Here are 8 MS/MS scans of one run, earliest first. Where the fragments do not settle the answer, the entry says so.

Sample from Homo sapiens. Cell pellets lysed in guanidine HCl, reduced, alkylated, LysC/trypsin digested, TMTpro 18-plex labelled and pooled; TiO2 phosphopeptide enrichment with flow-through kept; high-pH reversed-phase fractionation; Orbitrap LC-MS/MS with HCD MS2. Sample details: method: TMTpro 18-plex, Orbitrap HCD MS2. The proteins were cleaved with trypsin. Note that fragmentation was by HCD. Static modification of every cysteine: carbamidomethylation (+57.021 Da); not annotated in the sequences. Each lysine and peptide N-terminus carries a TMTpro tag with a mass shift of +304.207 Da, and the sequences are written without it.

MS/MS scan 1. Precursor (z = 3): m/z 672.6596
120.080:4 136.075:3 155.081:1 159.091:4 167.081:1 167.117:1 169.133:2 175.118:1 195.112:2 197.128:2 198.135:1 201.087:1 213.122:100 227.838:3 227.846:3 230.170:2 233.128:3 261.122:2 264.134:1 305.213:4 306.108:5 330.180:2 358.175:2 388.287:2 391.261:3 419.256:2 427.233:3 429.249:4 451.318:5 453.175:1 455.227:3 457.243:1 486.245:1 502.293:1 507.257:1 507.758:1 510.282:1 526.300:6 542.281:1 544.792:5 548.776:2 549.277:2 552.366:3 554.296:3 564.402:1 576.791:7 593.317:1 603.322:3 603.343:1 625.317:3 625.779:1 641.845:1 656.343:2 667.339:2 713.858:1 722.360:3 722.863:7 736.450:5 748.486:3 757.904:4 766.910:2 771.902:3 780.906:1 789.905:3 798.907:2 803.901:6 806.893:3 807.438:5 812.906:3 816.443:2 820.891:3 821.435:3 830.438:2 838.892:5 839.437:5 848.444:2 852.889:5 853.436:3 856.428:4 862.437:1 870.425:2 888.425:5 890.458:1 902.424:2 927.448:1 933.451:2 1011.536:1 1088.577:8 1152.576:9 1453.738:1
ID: NM[Oxidation]TPYRS[Phospho]PPPYVPP
How sure: 0.99
Ions assigned: {"Y immonium": 136.075, "int. VP-CO": 169.133, "y2-H2O+": 195.112, "int. VP": 197.128, "y2+": 213.122, "int. PY-CO": 233.128, "int. PY": 261.122, "whole tag": 305.213, "int. PPY": 358.175, "a1+": 391.261, "b1+": 419.256, "int. PPPY": 455.227, "y4-H2O+": 457.243, "b2-CH4SO+": 502.293, "b6++": 542.281, "int. PPPYV": 554.296, "b7-H3PO4++": 576.791, "b3-CH4SO+": 603.343, "b8-H3PO4++": 625.317, "b7++": 625.779, "b3+": 667.339, "b11-H3PO4++": 803.901, "b11++": 852.889, "b12-H3PO4++": 853.436, "b12++": 902.424, "b5+": 927.448, "b7-H3PO4+": 1152.576}

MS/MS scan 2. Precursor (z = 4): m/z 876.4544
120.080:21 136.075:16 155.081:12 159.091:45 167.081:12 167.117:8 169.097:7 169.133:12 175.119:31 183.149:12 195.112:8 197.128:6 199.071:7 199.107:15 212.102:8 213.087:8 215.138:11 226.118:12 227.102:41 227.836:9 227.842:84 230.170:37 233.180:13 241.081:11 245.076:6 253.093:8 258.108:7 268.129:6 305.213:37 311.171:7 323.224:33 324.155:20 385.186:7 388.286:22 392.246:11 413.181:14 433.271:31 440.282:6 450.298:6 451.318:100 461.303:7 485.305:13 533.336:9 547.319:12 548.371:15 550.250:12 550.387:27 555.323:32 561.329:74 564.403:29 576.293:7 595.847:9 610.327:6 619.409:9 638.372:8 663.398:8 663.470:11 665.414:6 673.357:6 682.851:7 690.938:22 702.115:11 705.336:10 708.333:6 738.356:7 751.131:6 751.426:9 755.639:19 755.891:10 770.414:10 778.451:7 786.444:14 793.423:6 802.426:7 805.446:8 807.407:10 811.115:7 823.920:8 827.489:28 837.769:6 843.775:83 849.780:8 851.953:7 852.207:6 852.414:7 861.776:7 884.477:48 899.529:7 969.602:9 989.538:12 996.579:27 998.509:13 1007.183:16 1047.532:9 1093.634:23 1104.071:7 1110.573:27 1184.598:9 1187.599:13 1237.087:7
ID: QQPPEPEWIGDGESTS[Phospho]PSDKVVK
How sure: 0.45
Could also be: QQPPEPEWIGDGES[Phospho]TSPSDKVVK, 0.30; QQPPEPEWIGDGEST[Phospho]SPSDKVVK, 0.10
Ions assigned, taking the likeliest candidate: {"W immonium": 159.091, "whole tag": 305.213, "int. PPE": 324.155, "int. PEW": 413.181, "b1+": 433.271, "y1+": 451.318, "a2+": 533.336, "int. PPEPE": 550.250, "y2+": 550.387, "b2+": 561.329, "y7++": 690.938, "parent-H3PO4++++": 851.953, "parent-H3PO4++++ iso1": 852.207, "b5+": 884.477, "y14++": 1047.532, "y15++": 1104.071, "b7+": 1110.573}

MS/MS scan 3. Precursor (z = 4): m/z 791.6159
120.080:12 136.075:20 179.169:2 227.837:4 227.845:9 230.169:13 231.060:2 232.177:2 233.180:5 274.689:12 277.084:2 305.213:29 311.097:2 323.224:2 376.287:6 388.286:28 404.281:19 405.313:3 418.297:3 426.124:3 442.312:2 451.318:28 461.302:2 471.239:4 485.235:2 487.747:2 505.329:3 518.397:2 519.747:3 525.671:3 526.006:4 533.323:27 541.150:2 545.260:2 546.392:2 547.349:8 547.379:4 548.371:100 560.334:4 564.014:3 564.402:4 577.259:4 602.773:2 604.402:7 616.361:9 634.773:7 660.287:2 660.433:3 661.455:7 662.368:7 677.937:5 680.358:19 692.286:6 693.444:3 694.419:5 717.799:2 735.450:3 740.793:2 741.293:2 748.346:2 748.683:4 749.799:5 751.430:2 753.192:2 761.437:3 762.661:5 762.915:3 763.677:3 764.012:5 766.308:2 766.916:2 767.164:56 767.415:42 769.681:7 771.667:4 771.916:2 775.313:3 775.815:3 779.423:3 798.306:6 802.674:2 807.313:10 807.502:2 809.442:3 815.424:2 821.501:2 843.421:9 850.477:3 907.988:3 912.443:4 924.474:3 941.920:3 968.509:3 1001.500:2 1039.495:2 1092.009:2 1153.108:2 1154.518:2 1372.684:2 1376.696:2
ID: VEM[Oxidation]YS[Phospho]GS[Phospho]DDDDDFNKLPK
How sure: 0.99
Ions assigned: {"F immonium": 120.080, "Y immonium": 136.075, "int. DD": 231.060, "y2++": 274.689, "int. EM[Oxidation]": 277.084, "whole tag": 305.213, "a1+": 376.287, "b1+": 404.281, "y1+": 451.318, "a2+": 505.329, "int. KL-CO": 518.397, "b2+": 533.323, "int. KL": 546.392, "int. NK": 547.349, "y4++": 547.379, "y2+": 548.371, "y5++": 604.402, "b3-CH4SO+": 616.361, "int. NKL": 660.433, "y3+": 661.455, "y6++": 677.937, "b3+": 680.358, "int. FNK": 694.419, "y7++": 735.450, "b4-CH4SO+": 779.423, "int. FNKL": 807.502, "int. DFNK": 809.442, "a4+": 815.424, "b4+": 843.421, "y9++": 850.477, "y10++": 907.988, "b5-H3PO4+": 912.443}

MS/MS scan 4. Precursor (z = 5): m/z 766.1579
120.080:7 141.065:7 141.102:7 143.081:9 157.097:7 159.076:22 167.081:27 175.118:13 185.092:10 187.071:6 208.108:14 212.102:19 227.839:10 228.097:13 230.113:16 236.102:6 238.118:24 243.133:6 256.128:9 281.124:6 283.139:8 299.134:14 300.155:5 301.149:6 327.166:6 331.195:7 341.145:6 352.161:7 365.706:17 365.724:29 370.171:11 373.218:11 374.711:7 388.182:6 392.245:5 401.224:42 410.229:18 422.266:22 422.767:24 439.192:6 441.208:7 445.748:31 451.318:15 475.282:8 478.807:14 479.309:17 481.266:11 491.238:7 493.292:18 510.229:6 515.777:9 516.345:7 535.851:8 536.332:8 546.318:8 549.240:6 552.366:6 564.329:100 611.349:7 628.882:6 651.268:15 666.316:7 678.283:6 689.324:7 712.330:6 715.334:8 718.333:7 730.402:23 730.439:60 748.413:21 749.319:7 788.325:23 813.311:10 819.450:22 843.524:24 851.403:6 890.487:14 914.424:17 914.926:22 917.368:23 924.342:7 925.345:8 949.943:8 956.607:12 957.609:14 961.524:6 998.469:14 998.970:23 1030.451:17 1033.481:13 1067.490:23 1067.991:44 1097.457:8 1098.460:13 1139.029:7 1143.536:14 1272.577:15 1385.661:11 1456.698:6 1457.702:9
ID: STAPSAAAS[Phospho]ASASAAASSPAGGGAEALELLEHCGVCR
How sure: 0.45
Could also be: STAPSAAASASASAAASS[Phospho]PAGGGAEALELLEHCGVCR, 0.30; STAPSAAASAS[Phospho]ASAAASSPAGGGAEALELLEHCGVCR, 0.10; STAPSAAASASAS[Phospho]AAASSPAGGGAEALELLEHCGVCR, 0.05
Ions assigned, taking the likeliest candidate: {"y1+": 175.118, "int. SAA-H2O": 212.102, "int. SAA": 230.113, "int. APS-H2O": 238.118, "int. APS": 256.128, "int. PAGG": 283.139, "int. SAAA": 301.149, "int. APSA": 327.166, "b1+": 392.245, "b2-H2O+": 475.282, "y4+": 491.238, "b2+": 493.292, "a3+": 536.332, "b3-H2O+": 546.318, "b3+": 564.329, "y5+": 651.268, "b5-H2O+": 730.402, "b5+": 748.413, "y6+": 788.325, "b6+": 819.450, "b7+": 890.487, "y17++": 914.424, "y17++ iso1": 914.926, "y7+": 917.368, "y18++": 949.943, "b8+": 961.524, "y19++": 998.469, "y19++ iso1": 998.970, "y8+": 1030.451, "y9+": 1143.536, "y10+": 1272.577, "y11+": 1385.661, "y12+": 1456.698, "y12+ iso1": 1457.702}

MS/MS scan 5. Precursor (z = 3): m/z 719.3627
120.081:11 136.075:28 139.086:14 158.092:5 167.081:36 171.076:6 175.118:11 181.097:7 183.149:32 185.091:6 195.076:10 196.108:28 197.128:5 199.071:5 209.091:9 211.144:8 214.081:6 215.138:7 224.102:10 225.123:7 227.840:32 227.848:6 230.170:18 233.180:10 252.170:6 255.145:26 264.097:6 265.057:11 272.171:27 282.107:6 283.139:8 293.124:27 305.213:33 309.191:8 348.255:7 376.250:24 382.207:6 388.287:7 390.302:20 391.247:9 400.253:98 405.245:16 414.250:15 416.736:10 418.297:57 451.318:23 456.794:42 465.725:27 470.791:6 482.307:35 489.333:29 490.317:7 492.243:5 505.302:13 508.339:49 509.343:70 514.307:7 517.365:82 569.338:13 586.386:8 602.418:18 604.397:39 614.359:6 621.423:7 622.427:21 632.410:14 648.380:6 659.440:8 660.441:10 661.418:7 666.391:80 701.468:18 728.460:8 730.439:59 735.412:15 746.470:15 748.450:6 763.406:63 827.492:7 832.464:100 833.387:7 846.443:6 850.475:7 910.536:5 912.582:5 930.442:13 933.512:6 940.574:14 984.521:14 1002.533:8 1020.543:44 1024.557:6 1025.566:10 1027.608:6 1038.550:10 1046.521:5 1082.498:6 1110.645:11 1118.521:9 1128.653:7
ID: IVSGS[Phospho]PISTPS[Phospho]PSPLPR
How sure: 0.99
Ions assigned: {"y1-NH3+": 158.092, "int. PS-H2O": 167.081, "y1+": 175.118, "int. PI-CO": 183.149, "int. PS": 185.091, "int. PI": 211.144, "y2-NH3+": 255.145, "int. S[Phospho]P": 265.057, "y2+": 272.171, "whole tag": 305.213, "a1+": 390.302, "y8-H3PO4++": 416.736, "b1+": 418.297, "y8++": 465.725, "y4+": 482.307, "b2+": 517.365, "y5+": 569.338, "b3-H2O+": 586.386, "b3+": 604.397, "y6-H2O+": 648.380, "b4+": 661.418, "y6+": 666.391, "b5-H3PO4+": 730.439, "y7-H3PO4+": 735.412, "b6-H3PO4+": 827.492, "y8-H3PO4+": 832.464, "y7+": 833.387, "y8+": 930.442, "y9-H3PO4+": 933.512, "b7-H3PO4+": 940.574, "b7-H2O+": 1020.543, "b8-H3PO4+": 1027.608, "b7+": 1038.550, "y10+": 1118.521, "b9-H3PO4+": 1128.653}

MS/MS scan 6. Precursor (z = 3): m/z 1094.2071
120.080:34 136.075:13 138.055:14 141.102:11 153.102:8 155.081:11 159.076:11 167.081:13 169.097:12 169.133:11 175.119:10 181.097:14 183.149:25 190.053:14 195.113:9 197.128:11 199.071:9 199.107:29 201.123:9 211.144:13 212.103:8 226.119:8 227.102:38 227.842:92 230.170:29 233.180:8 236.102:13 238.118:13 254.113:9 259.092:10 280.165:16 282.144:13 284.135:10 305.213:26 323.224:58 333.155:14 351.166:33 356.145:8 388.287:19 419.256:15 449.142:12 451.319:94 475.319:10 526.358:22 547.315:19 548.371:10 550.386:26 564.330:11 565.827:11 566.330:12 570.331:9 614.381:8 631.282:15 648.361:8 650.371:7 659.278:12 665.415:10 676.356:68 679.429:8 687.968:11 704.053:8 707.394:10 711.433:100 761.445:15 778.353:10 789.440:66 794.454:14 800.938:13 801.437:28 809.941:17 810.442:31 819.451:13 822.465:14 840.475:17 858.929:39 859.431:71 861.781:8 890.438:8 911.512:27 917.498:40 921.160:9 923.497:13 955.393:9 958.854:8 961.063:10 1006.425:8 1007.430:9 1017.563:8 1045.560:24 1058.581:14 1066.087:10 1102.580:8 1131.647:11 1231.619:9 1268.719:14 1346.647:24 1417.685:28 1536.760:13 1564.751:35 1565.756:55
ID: NQEIQQGEDAFPPSS[Phospho]PLFAEPYK
How sure: 0.85
Could also be: NQEIQQGEDAFPPS[Phospho]SPLFAEPYK, 0.15
Ions assigned, taking the likeliest candidate: {"F immonium": 120.080, "Y immonium": 136.075, "int. PPS": 282.144, "whole tag": 305.213, "b1+": 419.256, "int. PPSS[Phospho]": 449.142, "y1+": 451.319, "b2+": 547.315, "y2+": 614.381, "a3+": 648.361, "int. PPSS[Phospho]PL": 659.278, "b3+": 676.356, "y3+": 711.433, "a4+": 761.445, "b4+": 789.440, "y12-H3PO4++": 809.941, "y12-H3PO4++ iso1": 810.442, "y4-H2O+": 822.465, "y4+": 840.475, "y12++": 858.929, "y12++ iso1": 859.431, "y5+": 911.512, "b5+": 917.498, "a6+": 1017.563, "b6+": 1045.560, "y6+": 1058.581, "b7+": 1102.580, "b8+": 1231.619, "y8+": 1268.719, "b9+": 1346.647, "b10+": 1417.685, "a11+": 1536.760, "b11+": 1564.751, "b11+ iso1": 1565.756}

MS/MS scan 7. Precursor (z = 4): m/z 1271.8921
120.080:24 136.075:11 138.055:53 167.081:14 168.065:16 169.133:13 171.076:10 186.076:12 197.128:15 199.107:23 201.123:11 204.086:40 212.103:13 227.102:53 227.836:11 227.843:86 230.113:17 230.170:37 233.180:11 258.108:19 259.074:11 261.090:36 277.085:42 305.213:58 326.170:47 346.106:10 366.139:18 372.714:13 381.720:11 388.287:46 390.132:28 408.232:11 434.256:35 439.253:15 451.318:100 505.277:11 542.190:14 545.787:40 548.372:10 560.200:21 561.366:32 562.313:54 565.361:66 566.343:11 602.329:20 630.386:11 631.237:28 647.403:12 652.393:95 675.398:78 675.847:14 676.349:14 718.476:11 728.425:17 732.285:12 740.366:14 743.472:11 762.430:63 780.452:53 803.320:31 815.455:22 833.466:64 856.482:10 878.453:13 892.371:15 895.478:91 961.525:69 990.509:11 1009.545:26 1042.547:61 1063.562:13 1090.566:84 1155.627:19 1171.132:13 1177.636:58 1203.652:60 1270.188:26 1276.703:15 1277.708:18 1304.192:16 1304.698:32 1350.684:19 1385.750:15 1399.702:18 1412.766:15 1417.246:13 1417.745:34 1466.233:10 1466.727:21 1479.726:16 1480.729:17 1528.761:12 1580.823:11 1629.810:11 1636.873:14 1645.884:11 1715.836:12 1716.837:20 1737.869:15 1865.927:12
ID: EQLSAQELM[Oxidation]ESGLQIQKS[Phospho]PEPEVLSTQEDLFDQSNK
How sure: 0.85
Could also be: EQLSAQELM[Oxidation]ES[Phospho]GLQIQKSPEPEVLSTQEDLFDQSNK, 0.10
Ions assigned, taking the likeliest candidate: {"F immonium": 120.080, "int. PE-CO": 199.107, "int. LS": 201.123, "int. TQ-H2O": 212.103, "int. PE": 227.102, "int. TQ": 230.113, "int. QE": 258.108, "int. M[Oxidation]E-H2O": 259.074, "int. M[Oxidation]E": 277.085, "whole tag": 305.213, "int. PEV": 326.170, "y4-H2O++": 381.720, "b1+": 434.256, "int. PEVL": 439.253, "y1+": 451.318, "int. QK": 561.366, "b2+": 562.313, "y2+": 565.361, "a3+": 647.403, "y3+": 652.393, "b3+": 675.398, "b4+": 762.430, "y4+": 780.452, "b5-H2O+": 815.455, "b5+": 833.466, "y5-NH3+": 878.453, "y5+": 895.478, "b6+": 961.525, "y6+": 1042.547, "b7+": 1090.566, "y7+": 1155.627, "b8+": 1203.652, "b18-H3PO4++": 1304.192, "b18-H3PO4++ iso1": 1304.698, "b9+": 1350.684, "y9+": 1399.702, "b20-H3PO4++": 1417.246, "b20-H3PO4++ iso1": 1417.745, "b20++": 1466.233, "b20++ iso1": 1466.727, "b10+": 1479.726, "b10+ iso1": 1480.729, "y12+": 1715.836, "y12+ iso1": 1716.837}

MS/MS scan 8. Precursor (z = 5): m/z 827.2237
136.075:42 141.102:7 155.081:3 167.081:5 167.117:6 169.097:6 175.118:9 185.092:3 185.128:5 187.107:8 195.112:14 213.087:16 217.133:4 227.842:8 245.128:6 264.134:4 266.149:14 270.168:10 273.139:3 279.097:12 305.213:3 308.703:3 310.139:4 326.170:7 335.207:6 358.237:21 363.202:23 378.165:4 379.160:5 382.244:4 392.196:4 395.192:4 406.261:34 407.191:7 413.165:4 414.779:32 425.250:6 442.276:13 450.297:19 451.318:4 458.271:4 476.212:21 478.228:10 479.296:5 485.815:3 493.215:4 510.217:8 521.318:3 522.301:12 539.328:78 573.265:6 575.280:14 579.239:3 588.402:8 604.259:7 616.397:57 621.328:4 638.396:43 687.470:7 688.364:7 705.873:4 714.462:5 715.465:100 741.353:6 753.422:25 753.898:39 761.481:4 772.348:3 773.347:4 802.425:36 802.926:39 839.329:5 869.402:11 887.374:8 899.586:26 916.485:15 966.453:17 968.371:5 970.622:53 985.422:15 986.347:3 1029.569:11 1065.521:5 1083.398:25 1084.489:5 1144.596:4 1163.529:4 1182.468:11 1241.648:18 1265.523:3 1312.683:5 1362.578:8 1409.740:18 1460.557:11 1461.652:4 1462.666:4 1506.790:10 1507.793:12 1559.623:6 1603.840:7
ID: TPLVLAAPPPDS[Phospho]PPAEDVYDVPPPAPDLYDVPPGLR
How sure: 0.85
Could also be: TPLVLAAPPPDSPPAEDVY[Phospho]DVPPPAPDLYDVPPGLR, 0.10
Ions assigned, taking the likeliest candidate: {"Y immonium": 136.075, "int. AP-CO": 141.102, "int. PG": 155.081, "int. PP-CO": 167.117, "int. AP": 169.097, "y1+": 175.118, "int. PD-CO": 185.092, "int. LA": 185.128, "int. PP": 195.112, "int. PD": 213.087, "int. APP": 266.149, "y5++": 270.168, "int. YD": 279.097, "whole tag": 305.213, "int. PPD": 310.139, "int. PDL": 326.170, "int. APPP": 363.202, "int. DVY": 378.165, "int. PPAE": 395.192, "b1+": 406.261, "int. PPPD": 407.191, "int. PAED": 413.165, "y4-NH3+": 425.250, "y4+": 442.276, "int. PPAPD": 478.228, "int. PPAED": 510.217, "y5-NH3+": 522.301, "y5+": 539.328, "int. PPPAPD": 575.280, "a3+": 588.402, "int. PDLYD": 604.259, "b3+": 616.397, "y11++": 621.328, "y6+": 638.396, "a4+": 687.470, "b4+": 715.465, "y7+": 753.422, "y14++": 753.898, "y15++": 802.425, "y15++ iso1": 802.926, "b6+": 899.586, "y8+": 916.485, "b7+": 970.622, "y9+": 1029.569, "y10+": 1144.596, "y11+": 1241.648, "y12+": 1312.683, "y13+": 1409.740, "y14+": 1506.790, "y14+ iso1": 1507.793, "y15+": 1603.840}